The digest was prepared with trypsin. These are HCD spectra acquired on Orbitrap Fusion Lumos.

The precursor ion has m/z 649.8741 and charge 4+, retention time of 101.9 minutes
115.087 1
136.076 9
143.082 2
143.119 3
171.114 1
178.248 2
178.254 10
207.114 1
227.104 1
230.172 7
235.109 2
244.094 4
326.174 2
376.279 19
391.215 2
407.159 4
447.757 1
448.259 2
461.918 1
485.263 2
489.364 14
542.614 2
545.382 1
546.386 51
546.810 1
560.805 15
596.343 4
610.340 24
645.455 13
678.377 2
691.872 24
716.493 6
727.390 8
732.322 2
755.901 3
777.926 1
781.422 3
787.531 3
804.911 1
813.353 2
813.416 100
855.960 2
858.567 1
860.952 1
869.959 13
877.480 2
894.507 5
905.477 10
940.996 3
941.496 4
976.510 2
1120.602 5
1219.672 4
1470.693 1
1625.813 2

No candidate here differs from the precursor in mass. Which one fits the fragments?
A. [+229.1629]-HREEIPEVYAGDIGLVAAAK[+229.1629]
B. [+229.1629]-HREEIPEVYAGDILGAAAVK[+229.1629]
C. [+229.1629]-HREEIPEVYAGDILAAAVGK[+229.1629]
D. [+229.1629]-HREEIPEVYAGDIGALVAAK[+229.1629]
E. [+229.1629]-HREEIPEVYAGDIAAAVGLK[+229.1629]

E
b and y ions that find a matching peak: 18 for A, 19 for B, 18 for C, 18 for D and 26 for E.

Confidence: secure
Identified fragments: 115.087 int(AA-CO); 136.076 imm. Y; 143.082 int(AA); 143.119 int(AV-CO); 171.114 int(AV); 207.114 int(YA-CO); 227.104 int(PE); 230.172 whole tag; 235.109 int(YA); 244.094 int(AGD); 326.174 int(PEV); 376.279 y1; 391.215 b4^2; 407.159 int(YAGD); 447.757 b5^2; 485.263 b10^3; 489.364 y2; 542.614 b12^3; 546.386 y3; 560.805 b7^2; 610.340 b8^2; 645.455 y4; 691.872 b9^2; 716.493 y5; 727.390 b10^2; 755.901 b11^2; 781.422 b4; 787.531 y6; 813.416 b12^2; 858.567 y7; 860.952 b13-H2O^2; 869.959 b13^2; 877.480 b5-NH3; 894.507 b5; 905.477 b14^2; 940.996 b15^2; 941.496 b15^2+i; 976.510 b16^2; 1120.602 b7; 1219.672 b8; 1625.813 b12